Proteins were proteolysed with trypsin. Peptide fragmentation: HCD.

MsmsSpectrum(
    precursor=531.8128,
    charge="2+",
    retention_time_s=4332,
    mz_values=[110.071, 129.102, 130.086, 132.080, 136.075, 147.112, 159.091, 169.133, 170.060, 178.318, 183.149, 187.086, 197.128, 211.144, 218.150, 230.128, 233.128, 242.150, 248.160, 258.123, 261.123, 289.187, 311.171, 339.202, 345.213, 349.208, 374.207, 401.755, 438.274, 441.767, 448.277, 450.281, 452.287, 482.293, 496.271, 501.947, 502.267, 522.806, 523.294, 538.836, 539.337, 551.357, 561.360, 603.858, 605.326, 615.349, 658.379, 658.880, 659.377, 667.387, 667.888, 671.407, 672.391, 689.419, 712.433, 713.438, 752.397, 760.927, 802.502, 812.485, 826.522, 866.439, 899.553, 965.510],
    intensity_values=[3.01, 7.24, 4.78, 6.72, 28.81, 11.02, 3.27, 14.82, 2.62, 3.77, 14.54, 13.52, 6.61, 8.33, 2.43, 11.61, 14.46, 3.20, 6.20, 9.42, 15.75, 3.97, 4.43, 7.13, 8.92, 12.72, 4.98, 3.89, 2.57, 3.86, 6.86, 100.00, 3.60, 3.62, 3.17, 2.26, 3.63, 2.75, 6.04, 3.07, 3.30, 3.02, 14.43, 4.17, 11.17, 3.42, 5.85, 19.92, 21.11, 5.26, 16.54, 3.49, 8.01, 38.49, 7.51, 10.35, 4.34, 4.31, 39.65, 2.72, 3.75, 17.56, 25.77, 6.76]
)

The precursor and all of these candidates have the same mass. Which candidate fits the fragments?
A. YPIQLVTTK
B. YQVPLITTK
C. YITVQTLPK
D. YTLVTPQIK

YPIQLVTTK, option A. The number of matched b and y ions is 15 for A, 5 for B, 4 for C and 3 for D.

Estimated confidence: 99%
Ions assigned: y1-H2O (129.102) | y1-NH3 (130.086) | imm Y (136.075) | y1 (147.112) | internal PI-CO (183.149) | internal PI (211.144) | a2 (233.128) | internal IQ (242.150) | y2 (248.160) | b2 (261.123) | internal PIQ (339.202) | y6++ (345.213) | y3 (349.208) | b3 (374.207) | y7++ (401.755) | y8-NH3++ (441.767) | y4 (448.277) | y8++ (450.281) | internal PIQL (452.287) | b4 (502.267) | parent-H2O++ (522.806) | parent-NH3++ (523.294) | internal PIQLV (551.357) | y5 (561.360) | b5 (615.349) | y6-H2O (671.407) | y6-NH3 (672.391) | y6 (689.419) | y7 (802.502) | y8 (899.553)